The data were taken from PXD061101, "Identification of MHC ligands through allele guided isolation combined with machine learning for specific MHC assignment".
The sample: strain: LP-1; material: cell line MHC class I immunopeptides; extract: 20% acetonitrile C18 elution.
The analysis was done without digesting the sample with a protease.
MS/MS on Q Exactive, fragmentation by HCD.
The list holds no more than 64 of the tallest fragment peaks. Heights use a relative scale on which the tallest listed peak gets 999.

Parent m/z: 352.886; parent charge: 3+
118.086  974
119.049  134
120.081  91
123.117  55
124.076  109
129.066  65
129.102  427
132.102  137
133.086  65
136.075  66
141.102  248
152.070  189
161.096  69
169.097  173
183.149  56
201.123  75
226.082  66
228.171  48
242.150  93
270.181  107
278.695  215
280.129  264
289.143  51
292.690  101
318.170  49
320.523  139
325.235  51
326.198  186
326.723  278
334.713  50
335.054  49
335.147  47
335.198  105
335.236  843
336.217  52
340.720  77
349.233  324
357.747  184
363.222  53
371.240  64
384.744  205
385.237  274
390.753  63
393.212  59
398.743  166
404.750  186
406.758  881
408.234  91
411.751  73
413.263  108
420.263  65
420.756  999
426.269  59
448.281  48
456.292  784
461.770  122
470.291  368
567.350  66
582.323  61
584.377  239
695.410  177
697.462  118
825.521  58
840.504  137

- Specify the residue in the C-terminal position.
  Valine, V.

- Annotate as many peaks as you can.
  y1 +V at 118.086; b2 +KV at 228.171; b5 +KDI at 584.377; b5++ at 292.690; b6 +L at 697.462; b6++ at 349.233; b7 +Q at 825.521; b7++ at 413.263; b5-NH3 at 567.350; b6-NH3++ at 340.720; b7-NH3++ at 404.750; b8-NH3++ at 461.770

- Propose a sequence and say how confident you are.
  KVKDILQNV (98%)

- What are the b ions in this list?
  b2, b5, b6 and b7.

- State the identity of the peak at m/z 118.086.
  m/z 118.086, ion y1, the last residue (V), charge 1+.

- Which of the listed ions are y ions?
  y1.

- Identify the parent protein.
  ATP-dependent DNA helicase Q1 (RECQL, P46063), residues 78 to 86.